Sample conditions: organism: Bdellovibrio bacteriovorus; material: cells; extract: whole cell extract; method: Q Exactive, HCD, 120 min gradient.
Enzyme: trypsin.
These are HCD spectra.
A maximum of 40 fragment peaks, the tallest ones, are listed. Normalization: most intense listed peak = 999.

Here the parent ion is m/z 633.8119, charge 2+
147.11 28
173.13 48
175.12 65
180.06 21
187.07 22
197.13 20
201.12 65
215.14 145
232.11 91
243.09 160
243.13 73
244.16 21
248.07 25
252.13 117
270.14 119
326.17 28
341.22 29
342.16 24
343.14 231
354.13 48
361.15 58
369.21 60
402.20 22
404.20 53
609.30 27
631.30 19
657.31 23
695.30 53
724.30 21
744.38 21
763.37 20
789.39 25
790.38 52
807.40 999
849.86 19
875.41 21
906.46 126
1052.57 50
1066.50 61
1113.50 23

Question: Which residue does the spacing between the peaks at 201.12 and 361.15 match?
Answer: The match is cysteine (C) with carbamidomethylation: gap 160.03, residue mass 160.03.

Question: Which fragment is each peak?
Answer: 175.12 (y1), 609.30 (y5), 807.40 (y7), 404.20 (y7++), 1066.50 (y9), 201.12 (b2), 361.15 (b3), 789.39 (y7-H2O), 790.38 (y7-NH3), 343.14 (b3-H2O), 173.13 (a2), 187.07 (internal GE), 197.13 (internal VP), 248.07 (internal SC(+57.02))

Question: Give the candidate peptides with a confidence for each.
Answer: LSC(+57.02)VPTTFGER, almost certain, 99%

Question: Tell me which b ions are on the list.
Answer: b2 and b3.

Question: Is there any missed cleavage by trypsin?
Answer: None present.

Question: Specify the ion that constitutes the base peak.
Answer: That's y7 at m/z 807.40, in other words the last 7 residues (PTTFGER), charge 1+.